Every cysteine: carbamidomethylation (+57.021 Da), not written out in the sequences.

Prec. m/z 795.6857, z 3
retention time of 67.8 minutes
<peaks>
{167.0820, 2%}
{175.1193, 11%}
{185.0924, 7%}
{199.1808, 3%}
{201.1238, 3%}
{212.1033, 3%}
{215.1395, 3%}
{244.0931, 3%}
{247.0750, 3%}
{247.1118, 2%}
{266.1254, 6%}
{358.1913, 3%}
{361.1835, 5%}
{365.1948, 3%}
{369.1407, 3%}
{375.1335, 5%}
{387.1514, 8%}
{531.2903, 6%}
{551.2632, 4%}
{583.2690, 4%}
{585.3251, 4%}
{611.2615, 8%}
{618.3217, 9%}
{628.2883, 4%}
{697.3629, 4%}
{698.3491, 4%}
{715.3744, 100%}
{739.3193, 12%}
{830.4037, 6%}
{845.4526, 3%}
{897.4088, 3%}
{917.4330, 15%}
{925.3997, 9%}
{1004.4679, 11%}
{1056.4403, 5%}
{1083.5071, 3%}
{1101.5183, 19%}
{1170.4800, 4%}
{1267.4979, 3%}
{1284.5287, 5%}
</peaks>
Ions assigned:
175.12	y1
361.18	y3
531.29	y5
618.32	y6
715.37	y7
358.19	y7++
830.40	y8
917.43	y9
1004.47	y10
1101.52	y11
551.26	y11++
247.08	b2
375.13	b3
611.26	b5
739.32	b6
925.40	b7
1056.44	b8
1170.48	b9
1284.53	b10
697.36	y7-H2O
698.35	y7-NH3
1083.51	y11-H2O
1267.50	b10-NH3
583.27	a5
897.41	a7
167.08	int PS-H2O
185.09	int PS
212.10	int NP
244.09	int DQ
266.13	int HQ
365.19	int QVH
387.15	int PSSD
First choice: MDQVHQWMNNPSSDPSGLGER (0.99)
Modifications: none
Molecular formula: C98H149N31O35S2
Monoisotopic mass: 2384.0274 Da
Precursor error: +3.3 ppm
Intensity explained: 92%
Bond coverage: 16 of 20
Neutral mass: 2384.035 Da
Residues whose order the peaks leave open: M1-D2, V4-H5, G17-L18, G19-E20

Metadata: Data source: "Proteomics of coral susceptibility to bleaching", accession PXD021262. The study asks how coral proteomes relate to susceptibility to thermal bleaching. Colonies of Montipora capitata were split in half; one half was heated to 30°C to induce bleaching while the other stayed at ambient 25°C, and samples were taken before bleaching and at time points through recovery. Sample conditions: organism: Montipora capitata; material: coral tissue and skeletal matrix. Protease for the digest: trypsin. Instrument and fragmentation method: Q Exactive, HCD.